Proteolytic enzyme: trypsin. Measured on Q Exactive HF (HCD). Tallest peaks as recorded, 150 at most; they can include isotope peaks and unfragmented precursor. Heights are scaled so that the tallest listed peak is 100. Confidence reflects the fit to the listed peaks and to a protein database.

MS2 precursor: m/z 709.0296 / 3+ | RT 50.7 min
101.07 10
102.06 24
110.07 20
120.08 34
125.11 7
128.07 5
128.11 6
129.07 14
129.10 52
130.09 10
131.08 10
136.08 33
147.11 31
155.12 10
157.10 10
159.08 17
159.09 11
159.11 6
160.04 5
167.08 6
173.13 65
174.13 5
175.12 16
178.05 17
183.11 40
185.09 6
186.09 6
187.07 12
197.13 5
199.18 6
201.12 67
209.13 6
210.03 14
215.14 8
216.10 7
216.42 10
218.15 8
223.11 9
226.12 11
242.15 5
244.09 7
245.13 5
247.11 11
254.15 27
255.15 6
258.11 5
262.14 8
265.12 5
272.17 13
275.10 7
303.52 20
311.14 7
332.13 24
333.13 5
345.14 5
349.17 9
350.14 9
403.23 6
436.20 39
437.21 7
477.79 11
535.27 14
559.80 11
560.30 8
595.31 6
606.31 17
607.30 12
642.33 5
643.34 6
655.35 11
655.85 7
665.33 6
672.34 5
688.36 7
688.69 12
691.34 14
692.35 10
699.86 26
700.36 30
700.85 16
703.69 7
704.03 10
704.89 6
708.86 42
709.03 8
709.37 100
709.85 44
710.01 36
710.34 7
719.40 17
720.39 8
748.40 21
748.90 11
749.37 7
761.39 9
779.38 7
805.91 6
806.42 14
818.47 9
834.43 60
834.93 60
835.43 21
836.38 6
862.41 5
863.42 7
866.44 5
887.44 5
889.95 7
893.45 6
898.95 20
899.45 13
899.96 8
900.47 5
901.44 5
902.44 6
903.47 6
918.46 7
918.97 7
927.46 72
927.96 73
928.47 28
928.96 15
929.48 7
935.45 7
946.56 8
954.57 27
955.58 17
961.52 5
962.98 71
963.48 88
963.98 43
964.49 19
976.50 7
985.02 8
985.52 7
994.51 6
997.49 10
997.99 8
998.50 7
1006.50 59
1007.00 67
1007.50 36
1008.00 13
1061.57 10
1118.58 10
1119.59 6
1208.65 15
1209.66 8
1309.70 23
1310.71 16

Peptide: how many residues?
Length: 21 residues.

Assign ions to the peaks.
internal-AG-CO 101.07 | immonium E 102.06 | immonium F 120.08 | internal-AG 129.07 | y1-H2O+ 129.10 | y1-NH3+ 130.09 | internal-SA-CO 131.08 | y1+ 147.11 | internal-SA 159.08 | a2+ 173.13 | a2+ isotope 174.13 | b2-H2O+ 183.11 | internal-GE 187.07 | b2+ 201.12 | internal-SAG 216.10 | internal-GEG 244.09 | b3-H2O+ 254.15 | b3-H2O+ isotope 255.15 | internal-AGE 258.11 | y2+ 262.14 | internal-SAGE 345.14 | y3+ 349.17 | y4+ 436.20 | y4+ isotope 437.21 | y5+ 535.27 | y6+ 606.31 | y19+++ 642.33 | y12++ 655.35 | y13++ 704.89 | parent+++ 709.03 | y7+ 719.40 | y14++ 748.40 | y14++ isotope 748.90 | y15++ 805.91 | y8+ 818.47 | y16++ 834.43 | y16++ isotope 834.93 | y16++ 2nd isotope 835.43 | y17-H2O++ 889.95 | y17++ 898.95 | y17++ isotope 899.45 | y18-H2O++ 918.46 | y18-H2O++ isotope 918.97 | y18++ 927.46 | y18++ isotope 927.96 | y18++ 2nd isotope 928.47 | y18++ 3rd isotope 928.96 | y9+ 946.56 | y19++ 962.98 | y19++ isotope 963.48 | y19++ 2nd isotope 963.98 | y19++ 3rd isotope 964.49 | y20-H2O++ 997.49 | y20-H2O++ isotope 997.99 | y20-H2O++ 2nd isotope 998.50 | y20++ 1006.50 | y20++ isotope 1007.00 | y20++ 2nd isotope 1007.50 | y20++ 3rd isotope 1008.00 | y10+ 1061.57 | y11+ 1208.65 | y11+ isotope 1209.66 | y12+ 1309.70 | y12+ isotope 1310.71

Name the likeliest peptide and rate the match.
LSAGEGDSVTFDKVLAVSSDK 99%